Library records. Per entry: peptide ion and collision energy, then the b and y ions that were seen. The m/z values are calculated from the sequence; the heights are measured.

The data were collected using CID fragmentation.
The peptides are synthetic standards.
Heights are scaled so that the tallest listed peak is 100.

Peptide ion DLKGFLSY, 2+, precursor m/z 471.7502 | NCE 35
182.081	55	y1
229.118	18	b2
269.113	66	y2
357.213	6	b3
357.695	3	y6^2
381.213	5	b7^2
382.197	16	y3
414.235	5	b4
529.266	2	y4
561.303	18	b5
586.287	14	y5
674.387	82	b6
714.382	61	y6
761.419	100	b7

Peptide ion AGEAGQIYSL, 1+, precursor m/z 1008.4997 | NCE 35
329.146	2	b4
382.197	2	y3
386.167	2	b5
495.281	2	y4
514.226	20	b6
623.340	4	y5
627.310	52	b7
680.361	5	y6
751.398	11	y7
790.373	100	b8
877.405	64	b9
880.441	5	y8
937.463	2	y9

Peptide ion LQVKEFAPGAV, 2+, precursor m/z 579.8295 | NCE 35
189.123	2	y2
242.150	8	b2
246.145	1	y3
341.218	5	b3
343.198	72	y4
414.235	18	y5
457.261	6	b8^2
459.258	2	y9^2
469.313	2	b4
485.771	6	b9^2
521.290	69	b10^2
523.287	7	y10^2
561.303	31	y6
598.356	2	b5
690.346	2	y7
745.424	18	b6
816.461	100	b7
818.441	12	y8
913.514	4	b8
917.509	19	y9
970.536	3	b9
1041.573	3	b10

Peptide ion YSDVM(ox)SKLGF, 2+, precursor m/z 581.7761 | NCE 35
166.086	15	y1
223.108	48	y2
251.103	22	b2
276.163	5	y5^2
336.192	10	y3
349.681	3	y6^2
366.130	36	b3
399.215	25	y7^2
456.728	20	y8^2
464.287	17	y4
465.198	25	b4
470.726	8	b8^2
499.237	100	b9^2
551.319	64	y5
612.233	21	b5
698.354	94	y6
699.265	32	b6
797.423	31	y7
827.360	24	b7
912.450	58	y8
940.444	60	b8
997.466	80	b9
999.482	15	y9

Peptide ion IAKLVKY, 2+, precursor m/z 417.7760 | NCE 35
182.081	71	y1
185.128	37	b2
213.657	3	b4^2
310.176	35	y2
313.223	15	b3
325.715	94	y5^2
327.239	47	b6^2
361.234	44	y6^2
409.245	92	y3
426.307	30	b4
522.329	60	y4
525.376	74	b5
650.424	100	y5
653.471	72	b6
721.461	52	y6

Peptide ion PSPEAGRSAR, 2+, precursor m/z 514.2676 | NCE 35
175.119	17	y1
185.092	6	b2
246.156	2	y2
309.178	24	y6^2
333.188	6	y3
391.693	1	b8^2
411.187	7	b4
422.225	100	y8^2
427.212	1	b9^2
465.741	24	y9^2
482.225	8	b5
489.289	3	y4
546.311	7	y5
617.348	13	y6
695.347	3	b7
746.390	2	y7
782.379	2	b8
843.443	8	y8
853.416	14	b9
930.475	1	y9

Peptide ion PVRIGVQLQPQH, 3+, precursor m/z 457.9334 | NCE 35
156.077	20	y1
191.098	5	y3^2
197.128	6	b2
255.127	1	y4^2
262.171	5	b5^2
284.135	5	y2
311.669	29	y5^2
353.230	20	b3
375.735	83	b7^2
381.188	100	y3
425.233	24	y7^2
432.277	28	b8^2
466.314	5	b4
496.306	86	b9^2
509.247	16	y4
510.285	6	y9^2
523.335	6	b5
544.832	6	b10^2
588.336	41	y10^2
608.862	61	b11^2
622.404	73	b6
637.870	25	y11^2
750.462	32	b7
863.546	6	b8
991.605	9	b9

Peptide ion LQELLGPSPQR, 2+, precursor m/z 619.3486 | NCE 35
242.150	11	b2
371.193	12	b3
377.714	1	y7^2
400.230	11	y3
434.256	2	y8^2
484.277	18	b4
487.262	3	y4
498.777	5	y9^2
562.807	8	y10^2
584.315	49	y5
597.361	41	b5
641.337	100	y6
654.382	17	b6
751.435	3	b7
754.421	30	y7
838.467	9	b8
867.505	15	y8
996.547	26	y9
1063.578	3	b10

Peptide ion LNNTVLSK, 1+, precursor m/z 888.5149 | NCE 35
342.177	21	b3
347.229	56	y3
443.225	37	b4
446.297	54	y4
542.293	67	b5
547.345	50	y5
655.377	100	b6
661.388	66	y6
742.409	40	b7
775.431	7	y7